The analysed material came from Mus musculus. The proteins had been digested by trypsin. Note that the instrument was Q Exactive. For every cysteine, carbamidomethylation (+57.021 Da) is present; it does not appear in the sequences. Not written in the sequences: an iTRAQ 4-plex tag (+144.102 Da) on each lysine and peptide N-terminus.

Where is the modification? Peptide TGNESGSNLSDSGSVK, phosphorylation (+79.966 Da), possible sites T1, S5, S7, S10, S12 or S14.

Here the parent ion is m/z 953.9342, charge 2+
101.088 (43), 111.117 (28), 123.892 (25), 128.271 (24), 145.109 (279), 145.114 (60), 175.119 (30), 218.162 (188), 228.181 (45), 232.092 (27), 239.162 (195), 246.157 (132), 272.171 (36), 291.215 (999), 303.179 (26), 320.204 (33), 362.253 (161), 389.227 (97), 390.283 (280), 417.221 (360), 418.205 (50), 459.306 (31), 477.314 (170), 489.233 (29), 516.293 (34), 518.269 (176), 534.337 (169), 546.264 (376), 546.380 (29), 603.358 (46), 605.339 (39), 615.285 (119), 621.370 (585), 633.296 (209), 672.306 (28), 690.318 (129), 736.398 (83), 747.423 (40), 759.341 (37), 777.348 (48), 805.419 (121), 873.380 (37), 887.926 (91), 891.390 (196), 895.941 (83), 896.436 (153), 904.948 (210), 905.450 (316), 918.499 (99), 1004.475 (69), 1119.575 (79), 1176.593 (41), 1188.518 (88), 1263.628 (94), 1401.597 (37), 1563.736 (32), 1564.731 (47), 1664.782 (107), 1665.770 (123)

Modification site S10, peptide TGNESGSNLS[Phospho]DSGSVK. On the basis of y5 at 621.370 and y6 at 736.398, the site that fits is S10, not S12. Checked against b7 at 777.348, b8 at 891.390 and b9 at 1004.475: S10 fits, no fit for S7. Localization to S10 is in line with y3 at 477.314, y4 at 534.337 and y5 at 621.370; localization to S14 is not.

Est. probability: 99%
Assignments: whole tag at 145.109, a1 at 218.162, internal SGS at 232.092, b1 at 246.157, y1 at 291.215, b2 at 303.179, a3 at 389.227, y2 at 390.283, b3 at 417.221, y3-H2O at 459.306, y3 at 477.314, a4 at 518.269, y4 at 534.337, b4 at 546.264, y5-H2O at 603.358, b5-H2O at 615.285, y5 at 621.370, b5 at 633.296, b6-H2O at 672.306, b6 at 690.318, y6 at 736.398, b7-H2O at 759.341, b7 at 777.348, y7-H3PO4 at 805.419, b8-H2O at 873.380, b8 at 891.390, prec-H3PO4++ at 904.948, prec-H3PO4++ 13C at 905.450, y8-H3PO4 at 918.499, b9 at 1004.475, y10-H3PO4 at 1119.575, y11-H3PO4 at 1176.593, b11-H3PO4 at 1188.518, y12-H3PO4 at 1263.628, y15-H3PO4 at 1563.736, y15-H3PO4 13C at 1564.731